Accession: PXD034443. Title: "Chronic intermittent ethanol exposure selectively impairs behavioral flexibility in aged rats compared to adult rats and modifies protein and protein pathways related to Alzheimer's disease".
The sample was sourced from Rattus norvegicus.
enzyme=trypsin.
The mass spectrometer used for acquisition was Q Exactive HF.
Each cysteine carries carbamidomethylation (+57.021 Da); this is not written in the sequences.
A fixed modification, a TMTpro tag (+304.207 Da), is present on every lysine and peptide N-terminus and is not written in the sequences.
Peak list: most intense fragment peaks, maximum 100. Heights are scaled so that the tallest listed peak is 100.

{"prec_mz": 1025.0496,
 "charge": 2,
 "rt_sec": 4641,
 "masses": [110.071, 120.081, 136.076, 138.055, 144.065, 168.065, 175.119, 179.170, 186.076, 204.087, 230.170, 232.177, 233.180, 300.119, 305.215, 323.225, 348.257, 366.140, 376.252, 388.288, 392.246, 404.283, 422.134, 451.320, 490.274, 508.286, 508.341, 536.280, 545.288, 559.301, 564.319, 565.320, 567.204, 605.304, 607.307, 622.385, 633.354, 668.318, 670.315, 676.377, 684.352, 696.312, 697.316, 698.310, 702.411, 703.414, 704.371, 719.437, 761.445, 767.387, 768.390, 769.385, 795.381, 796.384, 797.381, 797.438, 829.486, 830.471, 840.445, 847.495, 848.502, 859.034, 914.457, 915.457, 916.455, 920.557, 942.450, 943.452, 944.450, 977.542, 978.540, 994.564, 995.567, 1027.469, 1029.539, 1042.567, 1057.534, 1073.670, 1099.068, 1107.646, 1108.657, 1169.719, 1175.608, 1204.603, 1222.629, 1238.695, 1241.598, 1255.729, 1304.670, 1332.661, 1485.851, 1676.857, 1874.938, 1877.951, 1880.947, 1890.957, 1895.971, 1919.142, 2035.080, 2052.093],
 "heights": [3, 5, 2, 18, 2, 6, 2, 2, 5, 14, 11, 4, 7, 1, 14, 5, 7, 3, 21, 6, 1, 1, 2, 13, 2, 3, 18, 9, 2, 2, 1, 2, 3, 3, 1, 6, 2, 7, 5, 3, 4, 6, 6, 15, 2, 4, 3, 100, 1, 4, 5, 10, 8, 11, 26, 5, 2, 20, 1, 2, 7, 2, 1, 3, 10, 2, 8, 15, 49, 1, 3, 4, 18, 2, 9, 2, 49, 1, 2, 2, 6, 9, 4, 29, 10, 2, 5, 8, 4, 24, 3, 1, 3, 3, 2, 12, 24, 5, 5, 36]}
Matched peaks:
451.320,y1 +K
508.341,y2 +G
622.385,y3 +N
719.437,y4 +P
847.495,y5 +Q
994.564,y6 +F
1107.646,y7 +I
376.252,b1 +A
536.280,b2 +C
696.312,b3 +C
795.381,b4 +V
942.450,b5 +F
702.411,y4-NH3
830.471,y5-NH3
977.542,y6-NH3
348.257,a1
508.286,a2
668.318,a3
767.387,a4
914.457,a5
567.204,int. CCVF
120.081,F immonium
305.215,whole tag
Peptide candidates:
1. ACCVFIFQPNGK (99%)
Modified residues: only the fixed ones
Formula: C80[13C]14H147N19[15N]4O23S2
Theoretical neutral mass: 2048.0833 Da
Precursor mass error: +0.7 ppm
Explained intensity: 31%
Bond coverage: 11 of 11
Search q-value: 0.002
Protein's organism: Rattus norvegicus
Residues whose order the peaks leave open: none